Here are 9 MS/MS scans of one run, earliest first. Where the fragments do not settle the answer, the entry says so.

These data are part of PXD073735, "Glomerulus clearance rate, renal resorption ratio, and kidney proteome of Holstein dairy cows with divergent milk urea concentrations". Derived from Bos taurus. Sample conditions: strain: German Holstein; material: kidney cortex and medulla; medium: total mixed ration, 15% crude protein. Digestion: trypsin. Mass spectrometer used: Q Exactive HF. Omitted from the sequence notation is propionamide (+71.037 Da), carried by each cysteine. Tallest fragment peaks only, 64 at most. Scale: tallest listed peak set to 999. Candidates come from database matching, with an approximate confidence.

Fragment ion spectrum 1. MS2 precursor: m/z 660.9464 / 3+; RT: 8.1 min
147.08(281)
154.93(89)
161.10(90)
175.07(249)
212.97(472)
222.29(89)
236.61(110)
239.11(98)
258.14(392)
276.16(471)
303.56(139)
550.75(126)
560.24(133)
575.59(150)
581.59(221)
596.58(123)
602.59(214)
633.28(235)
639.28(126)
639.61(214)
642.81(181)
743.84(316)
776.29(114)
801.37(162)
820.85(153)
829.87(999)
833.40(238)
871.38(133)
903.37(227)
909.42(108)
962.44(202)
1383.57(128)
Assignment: SSM[Oxidation]GDSDGKHETVNQDEK as its M+1 isotope (confident, 99%)
Calculated monoisotopic mass: 1978.8174 Da | Stretches of unproven order: S6-D7, G8-H10, T12-V13, N14-D16, E17-K18
Interpreted peaks: 147.08: a2, 175.07: b2, 258.14: y2-H2O, 276.16: y2, 602.59: y16+++, 633.28: y5, 639.28: p-CH4SO+++, 639.61: p-CH4SO+++ isotope, 642.81: y11++, 743.84: y13++, 801.37: y14++, 820.85: y15-H2O++, 829.87: y15++, 833.40: y7, 871.38: y16-CH4SO++, 903.37: y16++, 962.44: y8

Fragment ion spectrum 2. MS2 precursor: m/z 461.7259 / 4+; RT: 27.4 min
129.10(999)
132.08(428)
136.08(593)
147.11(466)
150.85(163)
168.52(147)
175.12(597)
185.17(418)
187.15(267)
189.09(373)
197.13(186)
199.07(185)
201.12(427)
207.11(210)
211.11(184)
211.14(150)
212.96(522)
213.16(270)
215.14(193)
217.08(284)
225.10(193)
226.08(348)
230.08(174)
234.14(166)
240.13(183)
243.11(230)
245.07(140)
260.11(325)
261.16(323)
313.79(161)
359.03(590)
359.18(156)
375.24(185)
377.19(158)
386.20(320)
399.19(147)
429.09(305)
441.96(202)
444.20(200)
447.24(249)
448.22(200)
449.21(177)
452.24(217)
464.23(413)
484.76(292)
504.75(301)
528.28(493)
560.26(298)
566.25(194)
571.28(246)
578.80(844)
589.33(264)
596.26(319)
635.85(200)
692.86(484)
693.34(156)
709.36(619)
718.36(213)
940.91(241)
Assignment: NQSEDLTSHLEAEKNK as its M+1 isotope (confident, 99%)
Calculated monoisotopic mass: 1841.8755 Da | Stretches of unproven order: N1-Q2, S3-E4, D5-L6, H9-L10, A12-K14
Interpreted peaks: 129.10: y1-H2O, 147.11: y1, 225.10: b2-H2O, 226.08: b2-NH3, 240.13: y6+++, 243.11: b2, 261.16: y2, 386.20: y10+++, 484.76: y8++, 528.28: y9++, 578.80: y10++, 589.33: y5, 692.86: y12++, 718.36: y6

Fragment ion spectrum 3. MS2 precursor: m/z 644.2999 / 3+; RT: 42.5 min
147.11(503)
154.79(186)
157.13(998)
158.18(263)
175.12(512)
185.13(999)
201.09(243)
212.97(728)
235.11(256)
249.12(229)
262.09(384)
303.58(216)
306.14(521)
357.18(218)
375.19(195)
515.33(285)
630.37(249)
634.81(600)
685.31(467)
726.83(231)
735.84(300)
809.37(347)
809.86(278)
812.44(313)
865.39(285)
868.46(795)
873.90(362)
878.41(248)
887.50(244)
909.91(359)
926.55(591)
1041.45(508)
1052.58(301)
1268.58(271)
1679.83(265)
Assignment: IAEFTTNLM[Dioxidation]EEEEKSK (fairly confident, 90%)
Calculated monoisotopic mass: 1929.8877 Da | Precursor mass error: -5.1 ppm | Stretches of unproven order: I1-A2, N7-L8, E11-S15
Interpreted peaks: 147.11: y1, 157.13: a2, 185.13: b2, 201.09: int AE, 375.19: y6++, 685.31: y11++, 726.83: y12-H2O++, 735.84: y12++, 809.37: y13++, 865.39: y14-NH3++, 873.90: y14++, 878.41: y7, 1041.45: y8, 1268.58: y10

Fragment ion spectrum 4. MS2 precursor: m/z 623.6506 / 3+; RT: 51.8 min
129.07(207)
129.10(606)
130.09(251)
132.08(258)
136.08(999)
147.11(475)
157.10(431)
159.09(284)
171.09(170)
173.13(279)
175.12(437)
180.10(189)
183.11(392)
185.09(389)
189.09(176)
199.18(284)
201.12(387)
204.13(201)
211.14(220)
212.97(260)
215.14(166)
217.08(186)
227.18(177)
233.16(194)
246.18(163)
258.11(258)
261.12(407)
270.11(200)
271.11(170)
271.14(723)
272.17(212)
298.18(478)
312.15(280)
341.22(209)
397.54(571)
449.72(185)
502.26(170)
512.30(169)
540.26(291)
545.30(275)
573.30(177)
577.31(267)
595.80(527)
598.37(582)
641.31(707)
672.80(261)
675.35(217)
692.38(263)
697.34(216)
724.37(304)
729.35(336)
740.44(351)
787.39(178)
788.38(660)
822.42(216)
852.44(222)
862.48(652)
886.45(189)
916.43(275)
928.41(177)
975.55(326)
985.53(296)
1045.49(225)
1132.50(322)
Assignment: SPLIIFSDCDM[Oxidation]KNAVK as its M+1 isotope (leaning, 80%); other (doubtful, 20%)
Interpreted peaks: 129.10: y1-H2O, 130.09: y1-NH3, 147.11: y1, 157.10: a2, 185.09: b2, 246.18: y2, 298.18: b3, 672.80: y11++, 697.34: y12-CH4SO++, 729.35: y12++, 740.44: b7-H2O

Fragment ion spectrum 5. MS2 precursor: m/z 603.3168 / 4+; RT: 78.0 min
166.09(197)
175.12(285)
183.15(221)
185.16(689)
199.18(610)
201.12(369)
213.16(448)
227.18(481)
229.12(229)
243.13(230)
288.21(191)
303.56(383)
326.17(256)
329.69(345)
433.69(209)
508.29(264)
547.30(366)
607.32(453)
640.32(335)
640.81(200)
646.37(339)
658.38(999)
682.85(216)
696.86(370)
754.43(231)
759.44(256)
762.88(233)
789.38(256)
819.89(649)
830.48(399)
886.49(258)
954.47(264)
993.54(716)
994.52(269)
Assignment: DSAQLKEHLEQLMDLPLDSVK as its M+1 isotope (fairly confident, 90%)
Calculated monoisotopic mass: 2408.2257 Da | Stretches of unproven order: D1-Q11, P16-K21
Interpreted peaks: 326.17: int DLP, 329.69: y6++, 508.29: int LKEH, 640.32: b11++, 658.38: y6, 696.86: b12++, 754.43: y7-NH3, 819.89: b14++, 886.49: y8

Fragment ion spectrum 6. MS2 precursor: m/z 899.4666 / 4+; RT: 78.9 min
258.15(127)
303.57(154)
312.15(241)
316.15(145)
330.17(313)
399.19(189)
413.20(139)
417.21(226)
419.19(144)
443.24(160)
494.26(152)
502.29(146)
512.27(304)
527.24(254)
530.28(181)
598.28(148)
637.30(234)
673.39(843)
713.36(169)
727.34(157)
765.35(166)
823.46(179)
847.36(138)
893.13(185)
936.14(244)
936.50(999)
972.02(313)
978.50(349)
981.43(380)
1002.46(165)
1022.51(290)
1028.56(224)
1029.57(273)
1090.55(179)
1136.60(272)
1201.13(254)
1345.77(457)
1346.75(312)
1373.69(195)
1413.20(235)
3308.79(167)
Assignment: TVDTLLQQM[Oxidation]FESEIAPEGKDPSLKEILSFSPK as its M+1 isotope (fairly confident, 90%)
Calculated monoisotopic mass: 3592.8222 Da | Stretches of unproven order: T1-D3, T4-L5, L6-F10, S12-E13, P16-E17, G18-D20, P21-K32
Interpreted peaks: 258.15: int KE, 312.15: int DTL-H2O, 316.15: b3, 330.17: int DTL, 399.19: b4-H2O, 413.20: int DPSL, 512.27: b5-H2O, 527.24: int PEGKD, 530.28: b5, 673.39: y12++, 823.46: y15++, 936.50: y17++, 972.02: y18++, 1028.56: y19++, 1136.60: y21++, 1201.13: y22++, 1345.77: y12

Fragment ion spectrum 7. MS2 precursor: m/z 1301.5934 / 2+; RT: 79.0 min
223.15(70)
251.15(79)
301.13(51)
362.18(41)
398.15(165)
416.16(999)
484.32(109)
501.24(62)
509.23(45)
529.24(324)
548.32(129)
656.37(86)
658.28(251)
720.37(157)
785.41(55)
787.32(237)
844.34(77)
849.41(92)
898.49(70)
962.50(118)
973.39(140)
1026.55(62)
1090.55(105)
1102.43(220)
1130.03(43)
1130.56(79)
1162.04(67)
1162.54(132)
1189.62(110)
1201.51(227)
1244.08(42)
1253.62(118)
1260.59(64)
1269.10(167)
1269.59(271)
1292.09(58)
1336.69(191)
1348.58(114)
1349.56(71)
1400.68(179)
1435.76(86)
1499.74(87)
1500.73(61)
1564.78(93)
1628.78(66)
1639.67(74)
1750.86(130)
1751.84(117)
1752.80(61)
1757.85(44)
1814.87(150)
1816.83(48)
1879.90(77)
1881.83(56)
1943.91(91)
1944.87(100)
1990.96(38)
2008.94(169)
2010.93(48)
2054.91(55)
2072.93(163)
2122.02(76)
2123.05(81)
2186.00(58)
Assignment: DYHIEEGEEVFYQLEGDM[Oxidation]LLR as its M+1 isotope (confident, 99%)
Calculated monoisotopic mass: 2600.1741 Da | Stretches of unproven order: D1-Y2, G16-D17, M18-R21
Interpreted peaks: 223.15: int HI-CO, 251.15: int HI, 301.13: int YH, 398.15: b3-H2O, 416.16: b3, 484.32: y4-CH4SO, 501.24: a4, 509.23: int HIEE, 529.24: b4, 548.32: y4, 656.37: y6-CH4SO, 658.28: b5, 720.37: y6, 785.41: y7-CH4SO, 787.32: b6, 844.34: b7, 849.41: y7, 898.49: y8-CH4SO, 962.50: y8, 973.39: b8, 1026.55: y9-CH4SO, 1090.55: y9, 1102.43: b9, 1162.04: y19++, 1162.54: y19++ isotope, 1189.62: y10-CH4SO, 1201.51: b10, 1253.62: y10, 1292.09: p-H2O++, 1336.69: y11-CH4SO, 1348.58: b11, 1400.68: y11, 1435.76: y12-CH4SO, 1499.74: y12, 1628.78: y13, 1639.67: b13, 1750.86: y15-CH4SO, 1752.80: b14, 1757.85: y14, 1814.87: y15, 1879.90: y16-CH4SO, 1881.83: b15, 1943.91: y16, 2008.94: y17-CH4SO, 2054.91: y17-H2O, 2072.93: y17, 2122.02: y18-CH4SO, 2186.00: y18

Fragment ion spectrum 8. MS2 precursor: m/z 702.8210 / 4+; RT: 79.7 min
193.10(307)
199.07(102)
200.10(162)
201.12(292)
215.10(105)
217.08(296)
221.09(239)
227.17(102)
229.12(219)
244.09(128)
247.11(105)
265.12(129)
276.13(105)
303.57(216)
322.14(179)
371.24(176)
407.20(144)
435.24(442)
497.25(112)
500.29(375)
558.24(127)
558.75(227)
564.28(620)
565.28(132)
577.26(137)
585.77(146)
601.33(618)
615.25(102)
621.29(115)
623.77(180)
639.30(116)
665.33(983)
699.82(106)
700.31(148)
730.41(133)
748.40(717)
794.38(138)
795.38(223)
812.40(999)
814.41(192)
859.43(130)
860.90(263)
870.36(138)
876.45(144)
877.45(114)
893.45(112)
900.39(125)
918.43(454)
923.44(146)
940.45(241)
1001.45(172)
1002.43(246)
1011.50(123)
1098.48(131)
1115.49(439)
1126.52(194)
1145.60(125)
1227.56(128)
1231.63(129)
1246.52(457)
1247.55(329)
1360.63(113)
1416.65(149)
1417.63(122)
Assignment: LDWSHNFTNMLGYTDAQFTELM[Oxidation]R as its M+2 isotope (confident, 99%)
Calculated monoisotopic mass: 2805.2527 Da | Stretches of unproven order: L1-D2, W3-H5, N6-F7, L11-G12, L21-R23
Interpreted peaks: 193.10: int GY-CO, 199.07: int TD-H2O, 200.10: int AQ, 201.12: a2, 217.08: int TD, 221.09: int GY, 229.12: b2, 247.11: int YT-H2O, 265.12: int YT, 276.13: int QF, 371.24: y3-CH4SO, 435.24: y3, 497.25: y8-H2O++, 500.29: y4-CH4SO, 558.24: b9++, 564.28: y4, 615.25: b10-NH3++, 621.29: b5-H2O, 623.77: b10++, 639.30: b5, 665.33: y5, 699.82: b12-H2O++, 700.31: b12-NH3++, 748.40: y6-CH4SO, 794.38: y6-H2O, 795.38: y6-NH3, 812.40: y6, 876.45: y7-CH4SO, 900.39: b7, 923.44: y7-NH3, 940.45: y7, 1001.45: b8, 1011.50: y8, 1098.48: b9-NH3, 1115.49: b9, 1126.52: y9, 1227.56: y10, 1246.52: b10, 1416.65: b12

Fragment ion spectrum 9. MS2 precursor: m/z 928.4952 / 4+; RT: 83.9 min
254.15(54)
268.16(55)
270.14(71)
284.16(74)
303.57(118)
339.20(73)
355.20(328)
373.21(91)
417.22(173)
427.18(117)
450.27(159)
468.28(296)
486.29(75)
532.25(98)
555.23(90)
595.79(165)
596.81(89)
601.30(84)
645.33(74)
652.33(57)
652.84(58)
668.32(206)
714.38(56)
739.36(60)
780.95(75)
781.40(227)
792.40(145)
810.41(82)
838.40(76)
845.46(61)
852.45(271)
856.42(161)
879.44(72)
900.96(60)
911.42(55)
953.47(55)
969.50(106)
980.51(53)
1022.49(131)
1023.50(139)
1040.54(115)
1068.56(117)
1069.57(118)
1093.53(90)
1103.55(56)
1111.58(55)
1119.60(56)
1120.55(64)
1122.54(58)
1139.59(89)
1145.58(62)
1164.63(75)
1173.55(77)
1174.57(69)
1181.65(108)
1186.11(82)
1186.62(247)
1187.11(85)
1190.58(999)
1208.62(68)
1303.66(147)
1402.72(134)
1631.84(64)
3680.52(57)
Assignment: ATVTIPEAEQLIAPGTPIQFDIVLPATEFLDQNR as its M+3 isotope (fairly confident, 90%)
Calculated monoisotopic mass: 3706.9458 Da | Stretches of unproven order: A1-T4, P6-Q10, L11-A13, P14-I18, Q19-I22, T27-E28, Q32-R34
Interpreted peaks: 254.15: b3-H2O, 270.14: int PAT, 339.20: int PIQ, 355.20: b4-H2O, 373.21: b4, 417.22: y3, 427.18: int PEAE, 468.28: b5-H2O, 486.29: b5, 532.25: y4, 595.79: y10++, 601.30: int PIQFD, 645.33: y5, 652.33: y11++, 652.84: y11++ isotope, 714.38: int PIQFDI, 792.40: y6, 953.47: y16++, 1022.49: y8, 1023.50: b10-NH3, 1040.54: b10, 1093.53: y9, 1173.55: y10-NH3, 1186.11: y21++, 1186.62: y21++ isotope, 1190.58: y10, 1303.66: y11, 1402.72: y12